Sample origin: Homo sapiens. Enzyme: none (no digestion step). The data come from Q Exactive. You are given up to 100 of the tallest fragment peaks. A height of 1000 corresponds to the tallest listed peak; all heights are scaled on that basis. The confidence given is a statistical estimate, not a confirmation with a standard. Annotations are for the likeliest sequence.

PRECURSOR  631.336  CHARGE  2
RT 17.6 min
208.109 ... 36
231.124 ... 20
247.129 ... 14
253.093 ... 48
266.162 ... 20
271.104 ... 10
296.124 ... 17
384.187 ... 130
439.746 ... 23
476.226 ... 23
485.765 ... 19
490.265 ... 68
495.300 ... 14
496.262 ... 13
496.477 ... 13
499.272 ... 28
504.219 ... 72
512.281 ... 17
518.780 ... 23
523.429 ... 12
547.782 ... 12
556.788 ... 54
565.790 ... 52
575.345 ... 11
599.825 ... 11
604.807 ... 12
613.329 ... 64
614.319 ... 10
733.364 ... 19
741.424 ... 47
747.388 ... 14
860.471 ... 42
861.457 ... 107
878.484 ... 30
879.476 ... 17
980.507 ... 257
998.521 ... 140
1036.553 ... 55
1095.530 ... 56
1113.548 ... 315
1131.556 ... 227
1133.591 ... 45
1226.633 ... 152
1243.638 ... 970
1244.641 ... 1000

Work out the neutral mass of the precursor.
1260.657 Da, i.e. (m/z − 1.00728) × 2.

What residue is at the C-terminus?
Leucine or isoleucine, written L/I.

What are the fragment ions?
y2 = 247.129 | y4 = 512.281 | y5 = 613.329 | y6 = 741.424 | y9 = 1036.553 | y9^2 = 518.780 | b4 = 384.187 | b8 = 878.484 | b8^2 = 439.746 | b10^2 = 565.790 | b2-H2O = 208.109 | b3-NH3 = 296.124 | b5-NH3 = 504.219 | b7-NH3 = 733.364 | b8-H2O = 860.471 | b8-NH3 = 861.457 | b9-NH3 = 998.521 | b9-H2O^2 = 499.272 | b10-NH3 = 1113.548 | b10-H2O^2 = 556.788 | HKTK internal = 495.300

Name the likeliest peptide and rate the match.
QPSAHKTKHDL [0.99]

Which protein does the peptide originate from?
Cleavage and polyadenylation specificity factor subunit 2 (CPSF2, Q9P2I0), residues 431 to 441.

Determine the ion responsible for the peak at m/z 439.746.
m/z 439.746 is b8^2: the first 8 residues (QPSAHKTK), charge 2+.